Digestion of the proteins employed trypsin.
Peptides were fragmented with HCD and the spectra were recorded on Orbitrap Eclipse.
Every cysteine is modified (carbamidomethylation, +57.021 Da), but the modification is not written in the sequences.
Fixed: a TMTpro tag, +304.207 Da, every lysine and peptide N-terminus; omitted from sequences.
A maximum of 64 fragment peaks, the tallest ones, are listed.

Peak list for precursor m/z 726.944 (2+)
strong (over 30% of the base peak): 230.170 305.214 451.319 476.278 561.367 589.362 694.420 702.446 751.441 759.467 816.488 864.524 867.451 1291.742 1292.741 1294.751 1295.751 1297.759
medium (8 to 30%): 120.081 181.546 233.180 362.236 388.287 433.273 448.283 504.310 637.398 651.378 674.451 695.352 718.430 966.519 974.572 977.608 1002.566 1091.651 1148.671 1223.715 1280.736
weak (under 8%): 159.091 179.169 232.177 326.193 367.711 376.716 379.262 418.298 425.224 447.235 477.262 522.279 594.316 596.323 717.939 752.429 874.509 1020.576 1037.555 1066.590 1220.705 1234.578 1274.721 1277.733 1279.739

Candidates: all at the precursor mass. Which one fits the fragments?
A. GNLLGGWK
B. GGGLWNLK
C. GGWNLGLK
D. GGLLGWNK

A, which is GNLLGGWK. Matched b and y ions per candidate: 14 for A, 8 for B, 4 for C and 6 for D.

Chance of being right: 99%
Labelled peaks:
m/z 159.091: imm. W
m/z 305.214: tag ion
m/z 362.236: b1
m/z 367.711: y4-NH3²⁺
m/z 448.283: a2
m/z 451.319: y1
m/z 476.278: b2
m/z 561.367: a3
m/z 589.362: b3
m/z 637.398: y2
m/z 674.451: a4
m/z 694.420: y3
m/z 702.446: b4
m/z 717.939: prec-H2O²⁺
m/z 718.430: prec-NH3²⁺
m/z 751.441: y4
m/z 759.467: b5
m/z 816.488: b6
m/z 864.524: y5
m/z 974.572: a7
m/z 977.608: y6
m/z 1002.566: b7
m/z 1091.651: y7